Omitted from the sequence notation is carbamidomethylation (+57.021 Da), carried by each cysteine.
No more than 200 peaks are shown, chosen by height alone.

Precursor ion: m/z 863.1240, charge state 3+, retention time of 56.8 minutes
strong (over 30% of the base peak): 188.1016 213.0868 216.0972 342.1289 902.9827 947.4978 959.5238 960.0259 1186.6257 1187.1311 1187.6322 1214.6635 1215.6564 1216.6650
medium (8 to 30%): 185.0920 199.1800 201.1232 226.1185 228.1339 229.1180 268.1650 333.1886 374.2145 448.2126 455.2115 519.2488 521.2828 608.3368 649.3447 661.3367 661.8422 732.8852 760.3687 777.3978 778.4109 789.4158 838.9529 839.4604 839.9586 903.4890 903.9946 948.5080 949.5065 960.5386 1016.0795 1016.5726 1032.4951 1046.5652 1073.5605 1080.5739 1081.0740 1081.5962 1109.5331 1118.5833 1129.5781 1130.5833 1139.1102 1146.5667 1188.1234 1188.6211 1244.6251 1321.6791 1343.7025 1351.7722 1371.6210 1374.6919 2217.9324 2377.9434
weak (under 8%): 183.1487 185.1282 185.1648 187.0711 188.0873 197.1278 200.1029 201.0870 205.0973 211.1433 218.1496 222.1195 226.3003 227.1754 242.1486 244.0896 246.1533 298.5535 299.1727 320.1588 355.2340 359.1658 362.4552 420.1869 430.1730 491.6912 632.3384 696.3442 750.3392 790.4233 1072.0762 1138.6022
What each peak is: no ion series assigned
Shortlist: no confident match
Observed mass: 2586.350 Da

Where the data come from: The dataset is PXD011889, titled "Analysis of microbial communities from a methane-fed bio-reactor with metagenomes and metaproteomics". Conditions of this sample: organism: bioreactor microbial community (Methylocystis, Pseudoxanthomonas, Meiothermus); treatment: methane with selenate as electron acceptor. The proteins were cleaved with trypsin. For these measurements the instrument was Q Exactive Plus and fragmentation was done by HCD.